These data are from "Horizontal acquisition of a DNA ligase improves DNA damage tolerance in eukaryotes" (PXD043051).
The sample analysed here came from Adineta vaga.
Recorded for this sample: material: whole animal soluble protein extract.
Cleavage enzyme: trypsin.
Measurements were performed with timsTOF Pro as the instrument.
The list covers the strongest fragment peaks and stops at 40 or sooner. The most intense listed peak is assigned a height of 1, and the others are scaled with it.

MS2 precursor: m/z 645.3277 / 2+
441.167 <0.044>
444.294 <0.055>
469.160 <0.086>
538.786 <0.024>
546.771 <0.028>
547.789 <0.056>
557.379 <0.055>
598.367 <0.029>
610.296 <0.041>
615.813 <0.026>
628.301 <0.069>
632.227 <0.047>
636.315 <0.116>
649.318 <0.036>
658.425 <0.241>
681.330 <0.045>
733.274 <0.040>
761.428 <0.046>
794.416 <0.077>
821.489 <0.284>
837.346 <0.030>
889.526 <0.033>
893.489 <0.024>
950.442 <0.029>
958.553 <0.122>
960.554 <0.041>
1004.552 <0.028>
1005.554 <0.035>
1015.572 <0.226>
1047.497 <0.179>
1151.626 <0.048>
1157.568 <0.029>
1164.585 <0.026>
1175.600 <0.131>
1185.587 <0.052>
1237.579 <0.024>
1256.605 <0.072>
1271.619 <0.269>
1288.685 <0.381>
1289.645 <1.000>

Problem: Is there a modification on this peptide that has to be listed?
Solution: Modified: yes (carbamidomethylation on C2).

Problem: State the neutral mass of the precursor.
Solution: 1288.641 Da = 2 × (m/z − 1.00728).

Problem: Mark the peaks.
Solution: y4 444.294, y5 +I 557.379, y6 +T 658.425, y7 +Y 821.489, y8 +H 958.553, y9 +G 1015.572, y10 +C[+57.0215] 1175.600, b4 469.160, b5 +Y 632.227, b6 +T 733.274, a4 441.167, precursor-18(2+) 636.315, precursor 1289.645

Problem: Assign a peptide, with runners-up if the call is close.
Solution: NC[+57.0215]GHYTIVGIR (99%)